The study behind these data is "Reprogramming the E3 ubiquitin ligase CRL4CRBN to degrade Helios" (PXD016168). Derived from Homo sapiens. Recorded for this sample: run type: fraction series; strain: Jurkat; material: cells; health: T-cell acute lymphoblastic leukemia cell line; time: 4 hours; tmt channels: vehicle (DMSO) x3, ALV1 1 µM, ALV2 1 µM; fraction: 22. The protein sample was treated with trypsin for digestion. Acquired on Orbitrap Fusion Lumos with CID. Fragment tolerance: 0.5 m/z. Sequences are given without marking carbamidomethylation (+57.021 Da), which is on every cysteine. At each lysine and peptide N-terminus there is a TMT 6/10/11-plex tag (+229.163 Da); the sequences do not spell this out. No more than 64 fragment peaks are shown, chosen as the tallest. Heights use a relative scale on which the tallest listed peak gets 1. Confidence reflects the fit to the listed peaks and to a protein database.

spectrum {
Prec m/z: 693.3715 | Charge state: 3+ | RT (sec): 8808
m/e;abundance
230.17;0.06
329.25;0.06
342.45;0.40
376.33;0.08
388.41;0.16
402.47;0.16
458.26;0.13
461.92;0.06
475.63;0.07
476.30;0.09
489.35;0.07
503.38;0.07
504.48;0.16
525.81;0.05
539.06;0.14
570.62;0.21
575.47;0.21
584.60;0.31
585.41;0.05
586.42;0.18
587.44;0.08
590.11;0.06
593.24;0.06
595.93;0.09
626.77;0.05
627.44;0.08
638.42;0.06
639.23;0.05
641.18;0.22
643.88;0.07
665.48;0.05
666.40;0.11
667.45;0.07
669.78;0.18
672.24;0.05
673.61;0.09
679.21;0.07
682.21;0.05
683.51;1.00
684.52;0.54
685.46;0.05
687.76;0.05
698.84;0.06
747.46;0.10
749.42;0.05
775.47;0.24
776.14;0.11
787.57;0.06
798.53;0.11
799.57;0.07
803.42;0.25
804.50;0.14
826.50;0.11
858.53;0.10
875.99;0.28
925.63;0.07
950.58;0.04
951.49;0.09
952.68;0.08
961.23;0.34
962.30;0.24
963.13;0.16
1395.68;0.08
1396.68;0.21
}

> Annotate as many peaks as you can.
y4²⁺ (342.45), y1 (376.33), b4²⁺ (402.47), y2 (489.35), b2 (503.38), b6²⁺ (504.48), b7-H2O²⁺ (575.47), b7²⁺ (584.60), y3 (586.42), y3 M+1 (587.44), b8²⁺ (641.18), y4-H2O (665.48), b3 (666.40), y4 (683.51), y4 M+1 (684.52), a4 (775.47), y5 (798.53), y5 M+1 (799.57), b4 (803.42), b4 M+1 (804.50), b5 (950.58), b9 (1395.68)

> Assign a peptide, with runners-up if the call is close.
LCYHFGCLDPPLK (0.99)